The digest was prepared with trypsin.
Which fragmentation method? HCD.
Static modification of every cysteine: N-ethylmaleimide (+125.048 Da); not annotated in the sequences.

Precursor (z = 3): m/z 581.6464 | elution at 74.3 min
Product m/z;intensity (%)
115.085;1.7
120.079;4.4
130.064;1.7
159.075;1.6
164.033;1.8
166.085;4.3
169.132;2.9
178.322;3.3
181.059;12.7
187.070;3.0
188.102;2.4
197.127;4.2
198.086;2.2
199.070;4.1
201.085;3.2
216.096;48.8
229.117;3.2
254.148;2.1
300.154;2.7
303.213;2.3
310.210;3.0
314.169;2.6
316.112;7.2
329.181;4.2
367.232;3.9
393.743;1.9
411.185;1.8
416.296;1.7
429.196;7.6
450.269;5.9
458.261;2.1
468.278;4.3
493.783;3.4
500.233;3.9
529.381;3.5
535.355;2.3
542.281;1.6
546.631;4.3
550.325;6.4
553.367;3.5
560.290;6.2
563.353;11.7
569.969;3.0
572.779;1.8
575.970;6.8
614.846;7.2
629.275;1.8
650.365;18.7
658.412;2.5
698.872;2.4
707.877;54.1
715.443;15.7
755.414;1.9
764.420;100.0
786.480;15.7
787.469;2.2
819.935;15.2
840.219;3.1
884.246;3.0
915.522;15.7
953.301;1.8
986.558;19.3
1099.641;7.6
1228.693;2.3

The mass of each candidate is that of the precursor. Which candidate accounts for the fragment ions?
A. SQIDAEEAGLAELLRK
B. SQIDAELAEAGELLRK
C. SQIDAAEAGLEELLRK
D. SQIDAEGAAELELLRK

Choice B (SQIDAELAEAGELLRK).

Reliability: firm, 99%
Peak identities: y2+ at 303.213 | y3+ at 416.296 | y4+ at 529.381 | y6+ at 715.443 | y7+ at 786.480 | y7++ at 393.743 | y8+ at 915.522 | y8++ at 458.261 | y9+ at 986.558 | y9++ at 493.783 | y10+ at 1099.641 | y10++ at 550.325 | y11+ at 1228.693 | y11++ at 614.846 | y12++ at 650.365 | y13++ at 707.877 | y14++ at 764.420 | b2+ at 216.096 | b3+ at 329.181 | y13-H2O++ at 698.872 | y14-H2O++ at 755.414 | y15-NH3++ at 819.935 | b2-H2O+ at 198.086 | b2-NH3+ at 199.070 | a2+ at 188.102 | prec-NH3+++ at 575.970 | int. DA-CO at 159.075 | int. DA at 187.070 | int. AE at 201.085 | int. ID at 229.117 | int. IDA at 300.154 | int. AEL at 314.169 | int. DAE at 316.112 | int. IDAE at 429.196